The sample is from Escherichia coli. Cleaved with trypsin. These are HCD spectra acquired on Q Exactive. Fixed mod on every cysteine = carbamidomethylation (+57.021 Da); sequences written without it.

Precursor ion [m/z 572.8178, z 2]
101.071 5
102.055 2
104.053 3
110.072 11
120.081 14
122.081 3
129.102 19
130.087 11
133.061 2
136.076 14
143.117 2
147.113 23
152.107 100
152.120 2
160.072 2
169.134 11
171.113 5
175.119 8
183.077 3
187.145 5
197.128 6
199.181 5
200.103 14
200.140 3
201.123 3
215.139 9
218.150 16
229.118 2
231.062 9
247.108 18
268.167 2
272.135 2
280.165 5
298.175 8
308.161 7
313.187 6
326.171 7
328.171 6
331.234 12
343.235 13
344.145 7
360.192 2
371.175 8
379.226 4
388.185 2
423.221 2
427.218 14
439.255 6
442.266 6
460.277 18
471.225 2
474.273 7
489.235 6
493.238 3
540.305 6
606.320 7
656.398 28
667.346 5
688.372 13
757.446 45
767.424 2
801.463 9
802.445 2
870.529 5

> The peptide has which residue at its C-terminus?
Lysine, symbol K.

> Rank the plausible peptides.
#1 [Gln->pyro-Glu]-QYLTK[Crotonyl]ELAK [secure, 99%]

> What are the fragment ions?
| m/z | ion |
|---|---|
| 101.071 | Q immonium |
| 102.055 | E immonium |
| 129.102 | y1-H2O |
| 130.087 | y1-NH3 |
| 136.076 | Y immonium |
| 147.113 | y1 |
| 200.140 | y2-H2O |
| 201.123 | y2-NH3 |
| 218.150 | y2 |
| 247.108 | a2 |
| 331.234 | y3 |
| 360.192 | a3 |
| 379.226 | y6²⁺ |
| 388.185 | b3 |
| 427.218 | internal TK[Crotonyl]E |
| 439.255 | internal K[Crotonyl]EL |
| 442.266 | y4-H2O |
| 460.277 | y4 |
| 471.225 | b4-H2O |
| 489.235 | b4 |
| 540.305 | internal LTK[Crotonyl]E |
| 656.398 | y5 |
| 667.346 | b5-H2O |
| 757.446 | y6 |
| 870.529 | y7 |

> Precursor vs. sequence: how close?
The theoretical m/z is 572.8161, which gives an error of +3.0 ppm.

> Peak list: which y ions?
y1, y2, y3, y4, y5, y6 and y7.

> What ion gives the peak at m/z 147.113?
m/z 147.113 is labelled y1, which refers to the last residue (K), charge 1+.